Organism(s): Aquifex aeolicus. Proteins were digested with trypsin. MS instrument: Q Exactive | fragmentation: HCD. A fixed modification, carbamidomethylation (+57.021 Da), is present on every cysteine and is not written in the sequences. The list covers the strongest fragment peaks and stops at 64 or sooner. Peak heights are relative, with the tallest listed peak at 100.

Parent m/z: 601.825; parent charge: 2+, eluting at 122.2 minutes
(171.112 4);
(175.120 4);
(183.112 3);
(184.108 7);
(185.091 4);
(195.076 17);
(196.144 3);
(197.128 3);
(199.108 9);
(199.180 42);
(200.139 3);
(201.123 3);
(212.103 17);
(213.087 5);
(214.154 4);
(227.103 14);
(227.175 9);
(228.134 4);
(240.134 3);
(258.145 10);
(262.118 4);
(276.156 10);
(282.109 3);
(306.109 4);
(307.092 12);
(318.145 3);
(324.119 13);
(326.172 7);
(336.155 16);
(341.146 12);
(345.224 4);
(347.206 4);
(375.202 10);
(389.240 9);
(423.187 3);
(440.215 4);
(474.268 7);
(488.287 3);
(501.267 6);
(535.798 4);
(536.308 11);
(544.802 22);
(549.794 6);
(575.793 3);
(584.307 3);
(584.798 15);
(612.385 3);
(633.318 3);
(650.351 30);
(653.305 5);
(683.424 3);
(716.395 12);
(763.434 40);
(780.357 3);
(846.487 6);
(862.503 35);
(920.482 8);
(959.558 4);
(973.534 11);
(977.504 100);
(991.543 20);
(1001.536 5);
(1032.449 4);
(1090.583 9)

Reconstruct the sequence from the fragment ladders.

The neutral mass is 1201.635 Da for the 2+ precursor at m/z 601.825.

y series read C-terminus first; origin at water plus a proton (19.018):
y2 276.156: +257.138 = maybe E + K, or R + T; order not shown
y3 389.240: +113.084 = L/I
y4 536.308: +147.068 = F
y5 650.351: +114.043 = N
y6 763.434: +113.083 = L/I
y7 862.503: +99.069 = V
y8 991.543: +129.040 = E
MH+ minus the last y ion: 211.10 = maybe N + P; order not shown

With a proton (1.007) as the starting point, the b ladder from the N-terminus reads:
b2 212.103: +211.096 = maybe N + P; order not shown
b3 341.146: +129.043 = E
b4 440.215: +99.069 = V

So far the sequence reads {211.096}EVLNFL{257.138}, with masses in place of the unread parts. Any L could be I.

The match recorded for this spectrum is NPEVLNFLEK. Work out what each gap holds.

NP accounts for the 211.096 gap (calc. 211.096).
EK accounts for the 257.138 gap (calc. 257.138).
The whole peptide comes to 1201.634 Da, against 1201.635 measured.

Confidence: very strong, 99%
Matched peaks:
184.11 a2
195.08 b2-NH3
199.11 internal PE-CO
200.14 internal LN-CO
212.10 b2
227.10 internal PE
228.13 internal LN
258.15 y2-H2O
262.12 internal NF
276.16 y2
324.12 b3-NH3
326.17 internal PEV
341.15 b3
375.20 internal LNF
389.24 y3
423.19 b4-NH3
440.22 b4
474.27 internal VLNF
488.29 internal LNFL
535.80 y9-H2O++
536.31 y4
544.80 y9++
633.32 y5-NH3
650.35 y5
763.43 y6
862.50 y7
973.53 y8-H2O
991.54 y8